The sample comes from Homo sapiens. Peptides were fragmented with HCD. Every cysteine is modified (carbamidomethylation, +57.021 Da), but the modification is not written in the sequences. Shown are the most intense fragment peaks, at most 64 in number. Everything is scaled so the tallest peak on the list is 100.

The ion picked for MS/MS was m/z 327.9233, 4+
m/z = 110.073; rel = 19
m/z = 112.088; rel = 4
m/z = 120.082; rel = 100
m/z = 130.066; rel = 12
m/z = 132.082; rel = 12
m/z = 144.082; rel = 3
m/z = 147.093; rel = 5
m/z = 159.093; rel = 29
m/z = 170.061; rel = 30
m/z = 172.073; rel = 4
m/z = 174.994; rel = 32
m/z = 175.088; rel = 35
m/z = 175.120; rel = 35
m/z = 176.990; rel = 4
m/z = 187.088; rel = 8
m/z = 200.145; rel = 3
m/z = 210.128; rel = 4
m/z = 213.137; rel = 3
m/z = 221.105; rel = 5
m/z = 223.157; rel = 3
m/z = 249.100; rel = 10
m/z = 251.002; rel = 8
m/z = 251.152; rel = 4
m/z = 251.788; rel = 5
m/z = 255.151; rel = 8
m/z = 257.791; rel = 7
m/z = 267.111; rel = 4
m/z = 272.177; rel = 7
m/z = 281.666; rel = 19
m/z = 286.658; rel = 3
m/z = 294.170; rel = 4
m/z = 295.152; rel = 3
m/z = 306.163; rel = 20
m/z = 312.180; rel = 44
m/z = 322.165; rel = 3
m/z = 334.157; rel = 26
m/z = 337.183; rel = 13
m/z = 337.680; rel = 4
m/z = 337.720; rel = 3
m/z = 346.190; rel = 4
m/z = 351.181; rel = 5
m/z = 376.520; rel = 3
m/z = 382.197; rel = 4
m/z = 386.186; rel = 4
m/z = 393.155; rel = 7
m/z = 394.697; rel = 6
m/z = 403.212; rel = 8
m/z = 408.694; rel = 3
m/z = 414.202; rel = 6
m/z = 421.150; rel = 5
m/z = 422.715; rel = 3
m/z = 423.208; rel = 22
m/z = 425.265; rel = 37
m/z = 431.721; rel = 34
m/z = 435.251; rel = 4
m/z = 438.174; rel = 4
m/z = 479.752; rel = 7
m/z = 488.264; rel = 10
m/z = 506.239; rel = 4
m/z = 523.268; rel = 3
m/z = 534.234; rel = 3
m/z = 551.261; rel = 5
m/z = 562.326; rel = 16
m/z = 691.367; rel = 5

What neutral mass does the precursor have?
Take the m/z, subtract 1.00728, multiply what remains by 4, and you get 1307.664 Da.

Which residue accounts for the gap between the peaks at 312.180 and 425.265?
The two peaks differ by 113.085; this matches leucine or isoleucine (L/I), residue mass 113.084.

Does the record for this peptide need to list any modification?
None to report.

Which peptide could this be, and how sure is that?
FWLGNEHIHR (prob. 99%)

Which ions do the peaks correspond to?
120.082 imm(F); 312.180 y2; 425.265 y3; 175.120 y1; 431.721 y7++; 159.093 imm(W); 334.157 b2; 423.208 y7-NH3++; 306.163 a2; 110.073 imm(H); 281.666 y4++; 562.326 y4; 337.183 y5-H2O++; 249.100 internal-EH-H2O; 488.264 y8++; 403.212 y6++; 479.752 y8-NH3++; 414.202 internal-LGNE; 394.697 y6-NH3++; 691.367 y5; 294.170 y2-H2O; 251.152 internal-HI; 438.174 internal-GNEH; 346.190 y5++; 267.111 internal-EH; 112.088 imm(R-NH3); 172.073 internal-GN; 213.137 y3++; 223.157 internal-HI-CO; 295.152 y2-NH3; 422.715 y7-H2O++

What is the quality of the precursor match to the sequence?
The error is +9.0 ppm relative to the theoretical m/z of 327.9204.

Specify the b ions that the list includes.
b2.

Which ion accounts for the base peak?
Peak m/z 120.082 -> imm(F): the immonium ion of phenylalanine.